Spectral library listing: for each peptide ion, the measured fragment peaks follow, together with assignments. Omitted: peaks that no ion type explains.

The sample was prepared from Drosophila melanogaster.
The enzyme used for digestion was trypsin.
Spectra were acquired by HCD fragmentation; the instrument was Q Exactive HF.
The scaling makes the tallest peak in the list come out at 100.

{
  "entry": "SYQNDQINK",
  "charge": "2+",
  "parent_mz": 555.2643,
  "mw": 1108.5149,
  "msms": {"223.1081": [100, "a2"], "859.4300": [28, "y7"], "731.3718": [27, "y6"], "261.1573": [24, "y2"], "842.4003": [23, "y7-NH3"], "101.0715": [21, "imm Q"], "136.0759": [17, "imm Y"], "129.1028": [15, "y1-H2O"], "718.2772": [13, "b6-H2O"], "147.1132": [12, "y1"], "84.0451": [12, "imm Q-NH3"], "251.1028": [11, "b2"], "617.3292": [8, "y5"], "358.1361": [8, "internal-QND"], "374.2410": [7, "y3"], "841.4097": [6, "y7-H2O"], "87.0563": [6, "imm N"], "84.0813": [6, "imm K-NH3"], "86.0970": [6, "imm L/I"], "502.2978": [5, "y4"], "292.1297": [5, "internal-YQ"], "421.2121": [5, "y7-H2O^2"], "130.0870": [3, "y1-NH3"]}
}
Match probability: 99%

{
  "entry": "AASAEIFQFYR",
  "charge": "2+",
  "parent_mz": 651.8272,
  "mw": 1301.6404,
  "msms": {"760.3792": [100, "y5"], "873.4637": [73, "y6"], "1002.5054": [70, "y7"], "1073.5370": [36, "y8"], "1160.5763": [29, "y9"], "613.3105": [28, "y4"], "212.1035": [28, "b3-H2O"], "115.0870": [27, "a2"], "288.1183": [26, "internal-SAE"], "143.0819": [24, "b2"], "485.2535": [21, "y3"], "230.1138": [18, "b3"], "159.0769": [18, "internal-AS"], "338.1832": [16, "y2"], "283.1412": [14, "b4-H2O"], "120.0815": [13, "imm F"], "175.1198": [12, "y1"], "131.0819": [11, "internal-AS-CO"], "430.1952": [9, "b5"], "412.1855": [8, "b5-H2O"], "359.1557": [8, "internal-ASAE"], "102.0558": [8, "imm E"], "201.0880": [7, "internal-AE"], "136.0757": [7, "imm Y"], "401.2056": [6, "internal-SAEI"], "596.2838": [6, "y4-NH3"], "270.1107": [5, "internal-SAE-H2O"]}
}
Match probability: 99%

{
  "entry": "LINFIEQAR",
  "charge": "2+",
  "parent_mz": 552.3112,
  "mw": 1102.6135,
  "msms": {"86.0973": [100, "imm L/I"], "199.1811": [75, "a2"], "877.4584": [53, "y7"], "227.1760": [33, "b2"], "616.3432": [19, "y5"], "503.2569": [14, "y4"], "341.2195": [6, "b3"], "234.1241": [6, "internal-NF-CO"], "860.4252": [5, "y7-NH3"], "120.0814": [5, "imm F"], "175.1200": [4, "y1"], "374.2158": [4, "y3"], "990.5479": [4, "y8"], "375.2032": [3, "internal-INF"], "228.1351": [3, "internal-IN"], "262.1203": [3, "internal-NF"], "84.0452": [3, "imm E-H2O"], "246.1569": [2, "y2"], "102.0560": [2, "imm E"], "87.0561": [2, "imm N"], "215.1399": [2, "internal-IE-CO"], "243.1355": [2, "internal-IE"]}
}
Match probability: 90%

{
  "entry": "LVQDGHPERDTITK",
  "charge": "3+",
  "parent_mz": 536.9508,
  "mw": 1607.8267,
  "msms": {"185.1651": [100, "a2"], "959.5189": [73, "y8"], "690.3378": [67, "y12-NH3^2"], "698.8499": [65, "y12^2"], "577.3054": [61, "y10^2"], "748.3842": [38, "y13^2"], "248.1606": [25, "y2"], "689.8430": [23, "y12-H2O^2"], "634.8140": [22, "y11^2"], "147.1126": [20, "y1"]}
}
Match probability: 99%

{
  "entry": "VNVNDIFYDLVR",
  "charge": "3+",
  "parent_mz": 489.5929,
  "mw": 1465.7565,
  "msms": {"120.0810": [100, "imm F"], "665.3618": [62, "y5"], "502.2983": [46, "y4"], "812.4302": [39, "y6"], "136.0758": [39, "imm Y"], "387.2709": [28, "y3"], "214.1186": [24, "b2"], "542.2565": [19, "b5"], "175.1189": [16, "y1"], "329.1456": [10, "internal-VND"], "443.1871": [8, "internal-NVND"], "201.1234": [8, "internal-DI-CO"], "313.1871": [7, "b3"], "426.1629": [7, "internal-FYD"], "343.1610": [7, "internal-NDI"], "274.1864": [6, "y2"], "186.1236": [6, "a2"], "655.3448": [6, "b6"], "525.2283": [5, "b5-NH3"], "638.3161": [5, "b6-NH3"], "279.0972": [5, "internal-YD"], "229.1184": [4, "internal-DI"], "230.0773": [4, "internal-ND"], "197.0926": [4, "b2-NH3"], "257.1609": [4, "y2-NH3"], "539.2490": [4, "internal-DIFY"], "392.1831": [4, "internal-YDL"], "442.2288": [3, "internal-VNDI"], "370.2435": [3, "y3-NH3"], "333.1836": [3, "y5^2"], "427.2302": [3, "b4"], "627.3476": [2, "a6"]}
}
Match probability: 99%

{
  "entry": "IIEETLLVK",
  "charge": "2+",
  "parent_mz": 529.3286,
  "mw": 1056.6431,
  "msms": {"86.0972": [100, "imm L/I"], "199.1809": [59, "a2"], "831.4839": [48, "y7"], "227.1757": [14, "b2"], "944.5672": [12, "y8"], "702.4382": [10, "y6"], "586.3080": [7, "b5"], "473.2256": [7, "internal-IEET"], "813.4753": [6, "y7-H2O"], "359.2656": [6, "y3"], "147.1128": [6, "y1"], "573.4008": [5, "y5"], "246.1817": [5, "y2"], "360.1410": [5, "internal-EET"], "568.2990": [5, "b5-H2O"], "129.1029": [4, "y1-H2O"], "84.0817": [4, "imm K-NH3"], "558.3161": [4, "a5"], "215.1402": [4, "internal-TL"], "342.1314": [3, "internal-EET-H2O"], "243.1353": [3, "internal-IE"], "130.0867": [3, "y1-NH3"], "472.3539": [3, "y4"], "328.2247": [3, "a3"], "84.0453": [2, "imm E-H2O"], "102.0555": [2, "imm E"], "344.1832": [2, "internal-ETL"], "74.0608": [2, "imm T"], "231.0972": [2, "internal-ET"], "457.2662": [2, "internal-ETLL"], "372.1792": [2, "internal-IEE"]}
}
Match probability: 99%